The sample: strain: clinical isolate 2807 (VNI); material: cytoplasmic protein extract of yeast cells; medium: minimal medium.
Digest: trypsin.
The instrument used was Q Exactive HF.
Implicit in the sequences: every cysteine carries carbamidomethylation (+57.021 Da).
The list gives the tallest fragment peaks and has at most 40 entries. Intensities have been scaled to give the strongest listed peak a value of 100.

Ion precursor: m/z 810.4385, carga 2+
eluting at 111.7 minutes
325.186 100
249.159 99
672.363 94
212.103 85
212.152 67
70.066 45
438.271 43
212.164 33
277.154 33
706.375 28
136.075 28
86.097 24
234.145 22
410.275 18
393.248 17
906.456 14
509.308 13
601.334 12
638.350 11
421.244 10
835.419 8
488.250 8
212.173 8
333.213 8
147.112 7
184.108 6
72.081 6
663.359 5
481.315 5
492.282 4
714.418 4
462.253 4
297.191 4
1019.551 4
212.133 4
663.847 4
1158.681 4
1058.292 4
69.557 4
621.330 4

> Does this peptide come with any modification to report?
No, nothing to report.

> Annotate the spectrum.
147.112 y1 +K
234.145 y2 +S
333.213 y3 +V
462.253 y4 +E
706.375 y6 +PF
835.419 y7 +E
906.456 y8 +A
672.363 y12 2+
277.154 b2 +YI
488.250 b4 +PN
601.334 b5 +L
714.418 b6 +I
663.359 y12-H2O 2+
663.847 y12-NH3 2+
249.159 a2
184.108 PN-CO internal
212.103 PN internal
325.186 IPN internal
438.271 IPNL internal
509.308 PNLIA internal
638.350 PNLIAE internal
70.066 imm P
72.081 imm V
86.097 imm L/I
136.075 imm Y

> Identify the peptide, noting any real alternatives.
#1 YIPNLIAEPFEVSK 0.99

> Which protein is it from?
Fatty acid synthase subunit beta, fungi type (CNAG_02099, J9VVH4), residues 2039 to 2052.